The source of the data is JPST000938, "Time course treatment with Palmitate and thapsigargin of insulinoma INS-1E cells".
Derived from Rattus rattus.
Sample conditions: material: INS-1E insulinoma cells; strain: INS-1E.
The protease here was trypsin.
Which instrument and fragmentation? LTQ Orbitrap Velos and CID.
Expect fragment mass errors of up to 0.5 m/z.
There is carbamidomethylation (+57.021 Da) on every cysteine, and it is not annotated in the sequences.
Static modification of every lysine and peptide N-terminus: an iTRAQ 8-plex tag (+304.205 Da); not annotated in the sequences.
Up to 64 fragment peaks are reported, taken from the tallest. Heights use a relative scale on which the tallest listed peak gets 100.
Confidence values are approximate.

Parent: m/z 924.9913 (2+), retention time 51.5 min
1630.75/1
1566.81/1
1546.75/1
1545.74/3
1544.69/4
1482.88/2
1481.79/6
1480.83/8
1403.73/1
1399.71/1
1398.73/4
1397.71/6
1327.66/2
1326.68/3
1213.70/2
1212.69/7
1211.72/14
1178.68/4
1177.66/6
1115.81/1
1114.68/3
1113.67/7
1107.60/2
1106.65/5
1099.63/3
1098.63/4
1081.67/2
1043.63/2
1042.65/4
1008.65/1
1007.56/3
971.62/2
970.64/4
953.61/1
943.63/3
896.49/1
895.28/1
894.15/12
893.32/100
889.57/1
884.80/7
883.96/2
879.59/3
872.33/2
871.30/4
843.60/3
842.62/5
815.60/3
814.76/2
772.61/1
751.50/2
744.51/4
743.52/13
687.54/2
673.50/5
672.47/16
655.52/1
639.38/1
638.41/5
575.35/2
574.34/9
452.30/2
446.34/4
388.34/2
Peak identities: y_4 = 446.34 | y_6 +PE = 672.47 | y_7 +A = 743.52 | y_8 +V = 842.62 | y_9 +Q = 970.64 | y_10 +Q = 1098.63 | y_11 +L = 1211.72 | y_12 +D = 1326.68 | y_13 +A = 1397.71 | b_1 +M(ox) = 452.30 | b_3 +AD = 638.41 | b_4 +L = 751.50 | b_5 +Q = 879.59 | b_6 +Q = 1007.56 | b_7 +V = 1106.65 | b_8 +A = 1177.66 | b_3 M+1 = 639.38 | y_6 M+1 = 673.50 | y_7 M+1 = 744.51 | y_8 M+1 = 843.60 | y_9 M+1 = 971.62 | b_6 M+1 = 1008.65 | y_10 M+1 = 1099.63 | b_7 M+1 = 1107.60 | b_8 M+1 = 1178.68 | y_11 M+1 = 1212.69 | y_12 M+1 = 1327.66 | y_13 M+1 = 1398.73
Proposed peptides:
#1 M(ox)ADLQQVAPEATVR [99%]
Elemental formula: C71[13C]7H133N22[15N]O26S; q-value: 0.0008; Protein match: Divergent protein kinase domain 1B (Dipk1b, Q5FVL3); Location: 313-326; Precursor neutral mass: 1847.968 Da